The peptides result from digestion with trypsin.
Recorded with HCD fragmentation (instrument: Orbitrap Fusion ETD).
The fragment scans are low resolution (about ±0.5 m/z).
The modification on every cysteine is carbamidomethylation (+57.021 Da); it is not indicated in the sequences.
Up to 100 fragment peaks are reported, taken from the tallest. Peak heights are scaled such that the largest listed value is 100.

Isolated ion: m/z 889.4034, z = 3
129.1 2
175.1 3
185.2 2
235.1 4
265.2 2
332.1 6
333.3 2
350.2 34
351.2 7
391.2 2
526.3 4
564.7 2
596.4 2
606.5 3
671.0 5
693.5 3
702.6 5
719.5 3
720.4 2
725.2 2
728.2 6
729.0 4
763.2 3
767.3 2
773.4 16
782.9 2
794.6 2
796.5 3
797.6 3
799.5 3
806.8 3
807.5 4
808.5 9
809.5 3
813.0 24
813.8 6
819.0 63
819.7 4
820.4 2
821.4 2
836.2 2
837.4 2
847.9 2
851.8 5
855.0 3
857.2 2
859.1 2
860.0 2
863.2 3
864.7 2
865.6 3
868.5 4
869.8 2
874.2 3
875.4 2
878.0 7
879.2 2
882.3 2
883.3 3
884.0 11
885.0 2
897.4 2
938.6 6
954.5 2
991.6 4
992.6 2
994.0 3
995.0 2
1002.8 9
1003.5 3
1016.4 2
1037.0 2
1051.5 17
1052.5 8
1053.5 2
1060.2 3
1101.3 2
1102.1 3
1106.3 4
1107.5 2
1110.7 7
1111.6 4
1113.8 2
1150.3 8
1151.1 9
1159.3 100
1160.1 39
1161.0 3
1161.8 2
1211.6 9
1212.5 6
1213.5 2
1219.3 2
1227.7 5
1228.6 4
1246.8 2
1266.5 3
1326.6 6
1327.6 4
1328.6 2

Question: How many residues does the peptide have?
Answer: It has 22 residues.

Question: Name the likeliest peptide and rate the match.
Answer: LVHPTDKFCNKDCPGTAEEYER (confidence 99%)

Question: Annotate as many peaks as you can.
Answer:
  175.1 y1+
  596.4 y4+
  796.5 y6+
  954.5 y8+
  1051.5 y9+
  526.3 y9++
  1211.6 y10+
  1326.6 y11+
  1002.8 y16++
  1060.2 y17++
  1110.7 y18++
  1159.3 y19++
  1227.7 y20++
  819.0 y20+++
  350.2 b3+
  938.6 b8+
  671.0 b11++
  808.5 b13++
  1150.3 y19-H2O++
  813.0 y20-H2O+++
  185.2 a2+
  773.4 y19+++ or b7-H2O+
  351.2 b3+ iso1
  1052.5 y9+ iso1
  1327.6 y11+ iso1